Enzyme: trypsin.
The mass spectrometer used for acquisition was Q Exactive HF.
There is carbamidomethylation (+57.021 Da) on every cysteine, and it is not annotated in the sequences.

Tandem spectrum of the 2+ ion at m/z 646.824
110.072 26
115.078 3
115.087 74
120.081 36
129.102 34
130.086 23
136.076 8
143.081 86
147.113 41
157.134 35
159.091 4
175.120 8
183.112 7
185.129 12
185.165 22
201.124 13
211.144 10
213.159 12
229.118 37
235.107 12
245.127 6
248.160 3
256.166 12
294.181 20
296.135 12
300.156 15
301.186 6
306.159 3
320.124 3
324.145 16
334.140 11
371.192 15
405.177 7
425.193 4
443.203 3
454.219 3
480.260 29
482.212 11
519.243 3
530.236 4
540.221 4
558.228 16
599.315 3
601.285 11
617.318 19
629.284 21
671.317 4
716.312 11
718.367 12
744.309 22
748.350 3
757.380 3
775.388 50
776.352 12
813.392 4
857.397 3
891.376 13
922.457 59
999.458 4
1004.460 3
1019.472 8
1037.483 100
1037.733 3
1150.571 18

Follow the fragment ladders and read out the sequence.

Precursor m/z 646.824, charge 2+, neutral mass 1291.633 Da.

y ions read from the C-terminal end; the starting point is water plus a proton (19.018):
y1 147.113: +128.095 = K
y2 294.181: +147.068 = F
y3 480.260: +186.079 = W
y4 617.318: +137.058 = H
y5 718.367: +101.049 = T
y6 775.388: +57.021 = G
y7 922.457: +147.069 = F
y8 1037.483: +115.026 = D
y9 1150.571: +113.088 = L/I
From: last y ion; to: whole peptide (MH+); difference: 142.07 = a mass that would fit A + A

b-ion series, N-terminus onward, starting at 1.007 (a proton):
b2 143.081: +142.074 = a mass that would fit A + A
b3 256.166: +113.085 = L/I
b4 371.192: +115.026 = D
b? 813.392: +442.200 = an unassigned stretch
Remaining mass between the last b ion and MH+ - H2O: 461.24 = an unassigned stretch

These singly charged ions give only part of the sequence: (142.074 Da)LDFGTHWFK. Read L as L or I.

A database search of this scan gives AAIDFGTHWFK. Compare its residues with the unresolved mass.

142.074: AA, 142.074 by calculation
The peptide's calculated mass is 1291.635 Da.

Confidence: high
Fragment matches: 110.072: Imm-H, 115.087: a2, 120.081: Imm-F, 129.102: y1-H2O, 130.086: y1-NH3, 143.081: b2, 147.113: y1, 157.134: internal AI-CO, 159.091: Imm-W, 185.129: internal AI, 201.124: internal ID-CO, 229.118: internal ID, 256.166: b3, 294.181: y2, 296.135: internal GTH, 300.156: internal AID, 320.124: internal DFG, 324.145: internal HW, 371.192: b4, 425.193: internal THW, 443.203: internal FGTH, 480.260: y3, 482.212: internal GTHW, 519.243: y8^2, 617.318: y4, 718.367: y5, 757.380: y6-H2O, 775.388: y6, 813.392: b8, 922.457: y7, 1019.472: y8-H2O, 1037.483: y8, 1150.571: y9